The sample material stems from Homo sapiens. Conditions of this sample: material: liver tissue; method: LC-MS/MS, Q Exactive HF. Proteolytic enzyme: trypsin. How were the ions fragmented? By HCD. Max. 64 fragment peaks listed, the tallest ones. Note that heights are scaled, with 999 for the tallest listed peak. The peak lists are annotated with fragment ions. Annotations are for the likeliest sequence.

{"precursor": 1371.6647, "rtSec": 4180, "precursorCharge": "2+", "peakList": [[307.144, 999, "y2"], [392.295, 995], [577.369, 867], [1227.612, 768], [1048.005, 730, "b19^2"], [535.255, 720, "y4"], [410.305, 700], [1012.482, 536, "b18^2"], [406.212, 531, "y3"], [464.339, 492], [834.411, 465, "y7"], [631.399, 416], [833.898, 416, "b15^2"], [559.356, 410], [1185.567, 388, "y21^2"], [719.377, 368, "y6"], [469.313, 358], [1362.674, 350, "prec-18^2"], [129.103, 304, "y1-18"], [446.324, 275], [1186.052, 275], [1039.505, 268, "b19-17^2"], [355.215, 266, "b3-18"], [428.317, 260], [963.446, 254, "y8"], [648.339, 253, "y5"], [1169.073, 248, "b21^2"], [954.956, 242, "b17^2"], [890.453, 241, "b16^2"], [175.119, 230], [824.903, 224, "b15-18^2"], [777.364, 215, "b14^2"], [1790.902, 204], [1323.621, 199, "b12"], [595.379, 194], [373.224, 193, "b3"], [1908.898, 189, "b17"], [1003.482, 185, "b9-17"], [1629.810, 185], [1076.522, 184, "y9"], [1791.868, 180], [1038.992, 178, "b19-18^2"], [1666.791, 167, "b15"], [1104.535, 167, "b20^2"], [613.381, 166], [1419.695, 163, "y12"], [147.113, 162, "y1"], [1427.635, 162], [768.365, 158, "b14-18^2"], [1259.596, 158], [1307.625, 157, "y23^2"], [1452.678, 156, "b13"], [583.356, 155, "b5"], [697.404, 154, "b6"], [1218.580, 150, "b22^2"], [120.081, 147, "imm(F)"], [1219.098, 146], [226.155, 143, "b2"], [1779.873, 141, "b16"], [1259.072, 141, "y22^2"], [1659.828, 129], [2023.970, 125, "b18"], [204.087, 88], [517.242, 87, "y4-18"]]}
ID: KPFPINHGETSDETLLEDAIEVC[Carbamidomethyl]K - very high, 99%
Chemical formula: C119H188N30O42S; Error: -2.5 ppm; Matched intensity: 60%; Backbone bonds with an ion: 17 of 23; Protein match: Ubiquitin carboxyl-terminal hydrolase isozyme L3 (UCHL3, P15374); Position in protein: 187-210; Species: Homo sapiens; Precursor neutral mass: 2741.315 Da